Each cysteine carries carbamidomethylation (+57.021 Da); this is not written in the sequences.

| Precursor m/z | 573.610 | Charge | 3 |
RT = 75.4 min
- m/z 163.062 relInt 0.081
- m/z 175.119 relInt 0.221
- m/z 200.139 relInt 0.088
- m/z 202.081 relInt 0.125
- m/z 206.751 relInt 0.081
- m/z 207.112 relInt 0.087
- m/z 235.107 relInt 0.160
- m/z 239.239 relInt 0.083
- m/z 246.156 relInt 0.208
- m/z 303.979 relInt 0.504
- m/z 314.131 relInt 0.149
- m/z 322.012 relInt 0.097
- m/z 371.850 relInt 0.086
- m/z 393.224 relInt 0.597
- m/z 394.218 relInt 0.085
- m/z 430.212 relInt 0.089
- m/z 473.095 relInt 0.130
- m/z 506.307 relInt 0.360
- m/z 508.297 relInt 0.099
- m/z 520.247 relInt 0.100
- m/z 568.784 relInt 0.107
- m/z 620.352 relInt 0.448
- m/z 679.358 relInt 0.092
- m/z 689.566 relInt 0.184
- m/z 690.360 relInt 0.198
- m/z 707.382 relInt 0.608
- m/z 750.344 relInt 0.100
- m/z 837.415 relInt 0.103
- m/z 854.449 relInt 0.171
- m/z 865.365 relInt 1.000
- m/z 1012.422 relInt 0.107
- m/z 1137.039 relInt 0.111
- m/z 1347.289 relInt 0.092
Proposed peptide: FTRDETDFSNLFAR
Conf.: near certain, 99%
Calculated monoisotopic mass: 1717.8060 Da | Matched intensity: 68% | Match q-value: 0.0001 | Protein match: GAD67 (gad1b, Q7ZUS3) | Residues: 81-94 | Observed mass: 1717.808 Da
Peak identities: 175.119 [y(1)], 246.156 [y(2)], 393.224 [y(3)], 506.307 [y(4)], 620.352 [y(5)], 707.382 [y(6)], 854.449 [y(7)], 520.247 [b(4)], 750.344 [b(6)], 865.365 [b(7)], 1012.422 [b(8)], 690.360 [y(6)-17], 837.415 [y(7)-17], 202.081 [internal SN], 207.112 [internal FS-28], 235.107 [internal FS]

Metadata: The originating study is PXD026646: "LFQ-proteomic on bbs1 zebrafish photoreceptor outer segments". This one is from Danio rerio. Recorded for this sample: material: photoreceptor outer segments (retina); genotype: bbs1 knockout; time: adult, 5 months; extract: sucrose gradient enriched outer segments. The digesting enzyme was trypsin. Note that the data were acquired on Q Exactive HF with HCD fragmentation.